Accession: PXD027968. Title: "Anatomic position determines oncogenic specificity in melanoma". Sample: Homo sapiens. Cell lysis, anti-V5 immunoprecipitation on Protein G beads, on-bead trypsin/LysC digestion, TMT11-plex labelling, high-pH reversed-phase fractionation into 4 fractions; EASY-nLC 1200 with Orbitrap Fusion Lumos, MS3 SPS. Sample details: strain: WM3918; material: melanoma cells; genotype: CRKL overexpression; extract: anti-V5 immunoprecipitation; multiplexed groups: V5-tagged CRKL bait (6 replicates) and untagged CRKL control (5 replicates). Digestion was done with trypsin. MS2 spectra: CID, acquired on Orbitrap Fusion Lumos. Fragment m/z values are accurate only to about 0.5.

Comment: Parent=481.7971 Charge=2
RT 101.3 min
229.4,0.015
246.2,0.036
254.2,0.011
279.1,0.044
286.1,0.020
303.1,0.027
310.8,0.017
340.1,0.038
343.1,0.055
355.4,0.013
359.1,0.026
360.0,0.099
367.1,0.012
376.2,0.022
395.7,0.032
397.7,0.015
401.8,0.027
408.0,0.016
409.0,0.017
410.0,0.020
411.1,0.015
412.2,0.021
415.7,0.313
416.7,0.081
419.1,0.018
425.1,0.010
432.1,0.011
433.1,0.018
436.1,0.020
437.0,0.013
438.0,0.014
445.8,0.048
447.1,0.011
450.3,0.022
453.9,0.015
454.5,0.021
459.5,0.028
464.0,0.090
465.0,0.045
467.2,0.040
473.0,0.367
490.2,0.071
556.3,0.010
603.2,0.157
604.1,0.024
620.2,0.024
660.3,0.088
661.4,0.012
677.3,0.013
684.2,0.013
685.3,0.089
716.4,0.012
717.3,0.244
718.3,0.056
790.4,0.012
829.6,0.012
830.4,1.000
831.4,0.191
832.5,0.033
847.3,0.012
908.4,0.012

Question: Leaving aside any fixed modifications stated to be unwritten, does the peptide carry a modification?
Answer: Yes, specifically a TMT 6/10/11-plex tag on the N-terminus.

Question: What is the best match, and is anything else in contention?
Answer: (+229.16)-LFIGGLN
Confidence in the match: 99%

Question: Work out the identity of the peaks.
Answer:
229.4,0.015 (unassigned)
246.2,0.036 (unassigned)
254.2,0.011 (unassigned)
279.1,0.044 (unassigned)
286.1,0.020 (unassigned)
303.1,0.027 (y_3)
310.8,0.017 (unassigned)
340.1,0.038 (unassigned)
343.1,0.055 (b_1)
355.4,0.013 (unassigned)
359.1,0.026 (unassigned)
360.0,0.099 (y_4)
367.1,0.012 (unassigned)
376.2,0.022 (unassigned)
395.7,0.032 (unassigned)
397.7,0.015 (unassigned)
401.8,0.027 (unassigned)
408.0,0.016 (unassigned)
409.0,0.017 (unassigned)
410.0,0.020 (unassigned)
411.1,0.015 (unassigned)
412.2,0.021 (unassigned)
415.7,0.313 (unassigned)
416.7,0.081 (unassigned)
419.1,0.018 (unassigned)
425.1,0.010 (unassigned)
432.1,0.011 (unassigned)
433.1,0.018 (unassigned)
436.1,0.020 (unassigned)
437.0,0.013 (unassigned)
438.0,0.014 (unassigned)
445.8,0.048 (unassigned)
447.1,0.011 (unassigned)
450.3,0.022 (unassigned)
453.9,0.015 (unassigned)
454.5,0.021 (unassigned)
459.5,0.028 (unassigned)
464.0,0.090 (unassigned)
465.0,0.045 (unassigned)
467.2,0.040 (unassigned)
473.0,0.367 (parent-H2O 2+)
490.2,0.071 (b_2)
556.3,0.010 (unassigned)
603.2,0.157 (b_3)
604.1,0.024 (b_3 M+1)
620.2,0.024 (y_6)
660.3,0.088 (b_4)
661.4,0.012 (b_4 M+1)
677.3,0.013 (unassigned)
684.2,0.013 (unassigned)
685.3,0.089 (unassigned)
716.4,0.012 (unassigned)
717.3,0.244 (b_5)
718.3,0.056 (b_5 M+1)
790.4,0.012 (unassigned)
829.6,0.012 (unassigned)
830.4,1.000 (b_6)
831.4,0.191 (b_6 M+1)
832.5,0.033 (unassigned)
847.3,0.012 (unassigned)
908.4,0.012 (unassigned)